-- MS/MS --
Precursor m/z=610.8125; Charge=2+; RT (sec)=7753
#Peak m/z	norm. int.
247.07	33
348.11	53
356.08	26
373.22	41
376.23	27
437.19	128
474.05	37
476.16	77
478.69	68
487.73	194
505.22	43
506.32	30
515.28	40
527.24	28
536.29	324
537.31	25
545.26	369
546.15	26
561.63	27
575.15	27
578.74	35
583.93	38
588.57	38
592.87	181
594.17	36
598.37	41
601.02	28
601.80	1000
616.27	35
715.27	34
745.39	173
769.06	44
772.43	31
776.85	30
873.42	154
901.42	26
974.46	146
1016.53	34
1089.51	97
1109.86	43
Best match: (tmt)-VDATEQTDL
Conf.: near certain, 99%
Other possibilities: none
Formula: C48[13C]4H86N11[15N]O21; Monoisotopic mass: 1219.6135 Da; Explained intensity: 48%; Backbone bonds with an ion: 6 of 8; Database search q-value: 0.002; Source protein: Protein disulfide-isomerase A4 (Pdia4, P38659); Protein's organism: Rattus norvegicus; Measured neutral mass: 1219.610 Da; Cleavage: one end was not made by the enzyme; Residues the ladder does not order: V1-A3
Labelled peaks:
  247.07 y(2)
  348.11 y(3)
  476.16 y(4)
  515.28 b(3)
  598.37 b(4)-18
  601.80 prec-18^2
  616.27 b(4)
  745.39 b(5)
  873.42 b(6)
  974.46 b(7)
  1089.51 b(8)

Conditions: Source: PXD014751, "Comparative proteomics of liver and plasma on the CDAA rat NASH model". Organism(s): Rattus norvegicus. The sample: strain: Han Wistar (RjHan:WI); time: 12 weeks on diet; diet: CDAA and CSAA animals mixed in one TMT plex. For digestion, trypsin was used. Instrument: Orbitrap Fusion Lumos (fragmentation by CID). Fragments were measured at unit resolution, so match them within 0.5 m/z.